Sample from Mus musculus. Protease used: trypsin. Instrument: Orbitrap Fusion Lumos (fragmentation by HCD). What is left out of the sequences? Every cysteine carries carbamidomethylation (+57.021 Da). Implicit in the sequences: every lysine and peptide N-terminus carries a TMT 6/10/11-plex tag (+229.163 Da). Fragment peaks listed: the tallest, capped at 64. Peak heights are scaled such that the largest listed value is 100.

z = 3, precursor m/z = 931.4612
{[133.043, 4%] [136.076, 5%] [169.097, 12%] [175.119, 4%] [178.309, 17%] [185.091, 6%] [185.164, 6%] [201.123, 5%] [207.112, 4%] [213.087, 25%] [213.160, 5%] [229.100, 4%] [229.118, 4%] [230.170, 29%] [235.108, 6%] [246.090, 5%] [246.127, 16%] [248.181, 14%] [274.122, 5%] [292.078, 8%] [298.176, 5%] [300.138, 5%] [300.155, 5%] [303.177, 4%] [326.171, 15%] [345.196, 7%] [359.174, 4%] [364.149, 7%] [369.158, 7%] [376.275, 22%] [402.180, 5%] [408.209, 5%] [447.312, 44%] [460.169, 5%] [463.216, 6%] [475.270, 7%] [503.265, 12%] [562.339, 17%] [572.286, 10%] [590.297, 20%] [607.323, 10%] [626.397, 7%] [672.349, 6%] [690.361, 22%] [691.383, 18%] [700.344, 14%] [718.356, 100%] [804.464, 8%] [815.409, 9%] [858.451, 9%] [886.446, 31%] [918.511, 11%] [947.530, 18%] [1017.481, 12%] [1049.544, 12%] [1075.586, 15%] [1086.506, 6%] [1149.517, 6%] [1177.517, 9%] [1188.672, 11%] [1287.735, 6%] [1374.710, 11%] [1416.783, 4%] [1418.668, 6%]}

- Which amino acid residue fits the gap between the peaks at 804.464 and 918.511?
  The gap is 114.047, which matches asparagine (N), residue mass 114.043.

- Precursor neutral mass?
  First m/z − 1.00728, then × 3: 2791.362 Da.

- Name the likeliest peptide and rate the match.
  DGTSQPAMCLQPDIMNLEDAK, 99%

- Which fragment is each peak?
  133.04 immonium C(cam), 169.10 internal PA, 185.09 internal PD-CO, 201.12 internal DI-CO, 213.09 internal PD, 229.12 internal DI, 230.17 intact tag, 246.09 internal MN, 246.13 internal CL-CO, 274.12 internal CL, 292.08 internal MC, 300.14 internal PAM, 326.17 internal PDI, 345.20 b1, 359.17 internal IMN, 376.28 y1, 402.18 internal CLQ, 447.31 y2, 460.17 internal PAMC, 475.27 a3, 503.27 b3, 562.34 y3, 572.29 b4-H2O, 590.30 b4, 690.36 a5, 691.38 y4, 700.34 b5-H2O, 718.36 b5, 804.46 y5, 815.41 b6, 858.45 a7, 886.45 b7, 918.51 y6, 1017.48 b8, 1049.54 y7, 1149.52 a9, 1177.52 b9, 1374.71 y10, 1418.67 b11

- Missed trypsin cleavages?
  Zero.

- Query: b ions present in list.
  b1, b3, b4, b5, b6, b7, b8, b9 and b11.

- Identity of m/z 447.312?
  m/z 447.312 is identified as y2, representing the last 2 residues (AK), charge 1+.

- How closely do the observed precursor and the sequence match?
  The mass error is +0.8 ppm, as the calculated m/z is 931.4605.